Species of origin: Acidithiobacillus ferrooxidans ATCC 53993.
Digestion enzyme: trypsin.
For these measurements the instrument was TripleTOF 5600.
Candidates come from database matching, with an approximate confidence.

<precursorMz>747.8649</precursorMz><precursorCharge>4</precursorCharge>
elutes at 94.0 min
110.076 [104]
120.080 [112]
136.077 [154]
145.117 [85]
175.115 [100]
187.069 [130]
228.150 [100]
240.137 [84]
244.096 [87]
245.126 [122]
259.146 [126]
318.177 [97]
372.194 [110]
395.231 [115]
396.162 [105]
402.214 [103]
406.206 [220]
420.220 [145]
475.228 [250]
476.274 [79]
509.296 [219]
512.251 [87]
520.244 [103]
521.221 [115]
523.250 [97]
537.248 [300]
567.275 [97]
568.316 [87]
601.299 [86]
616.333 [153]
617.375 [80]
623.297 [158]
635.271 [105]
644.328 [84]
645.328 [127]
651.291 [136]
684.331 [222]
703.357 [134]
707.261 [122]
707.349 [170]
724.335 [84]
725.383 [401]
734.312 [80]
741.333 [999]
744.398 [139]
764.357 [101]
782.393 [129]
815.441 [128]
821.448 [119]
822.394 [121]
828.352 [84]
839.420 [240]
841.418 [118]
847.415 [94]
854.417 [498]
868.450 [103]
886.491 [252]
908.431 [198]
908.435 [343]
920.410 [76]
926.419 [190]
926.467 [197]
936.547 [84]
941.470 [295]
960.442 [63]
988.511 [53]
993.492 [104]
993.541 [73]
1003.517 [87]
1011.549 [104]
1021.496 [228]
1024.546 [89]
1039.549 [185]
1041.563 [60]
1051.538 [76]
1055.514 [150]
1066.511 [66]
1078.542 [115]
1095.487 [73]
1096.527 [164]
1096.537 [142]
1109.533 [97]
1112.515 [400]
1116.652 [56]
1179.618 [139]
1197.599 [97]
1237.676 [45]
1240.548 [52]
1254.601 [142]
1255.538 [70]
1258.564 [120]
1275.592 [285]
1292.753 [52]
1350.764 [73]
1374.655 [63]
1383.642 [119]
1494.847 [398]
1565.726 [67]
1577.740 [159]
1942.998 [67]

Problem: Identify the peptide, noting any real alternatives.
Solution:
- [+144.1021]-IHNSEGGSLGTGEGSSVYGNSLGFMGSSR	0.99

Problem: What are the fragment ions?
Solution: imm F at 120.080, imm Y at 136.077, y2-NH3 at 245.126, y4 at 406.206, b3 at 509.296, y5 at 537.248, b5-H2O at 707.349, b5 at 725.383, y7 at 741.333, b15++ at 764.357, b6 at 782.393, b7-NH3 at 822.394, b7 at 839.420, y8 at 854.417, b8-H2O at 908.435, b9 at 1039.549, y10 at 1055.514, b10-H2O at 1078.542, y11-NH3 at 1095.487, b10 at 1096.537, y11 at 1112.515, b11 at 1197.599, y26++ at 1240.548, b12 at 1254.601, y12-NH3 at 1258.564, y12 at 1275.592, y13 at 1374.655, b13 at 1383.642

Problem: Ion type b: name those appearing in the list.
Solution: b3, b5, b6, b7, b9, b10, b11, b12, b13 and b15.

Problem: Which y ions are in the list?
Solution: y4, y5, y7, y8, y10, y11, y12, y13 and y26.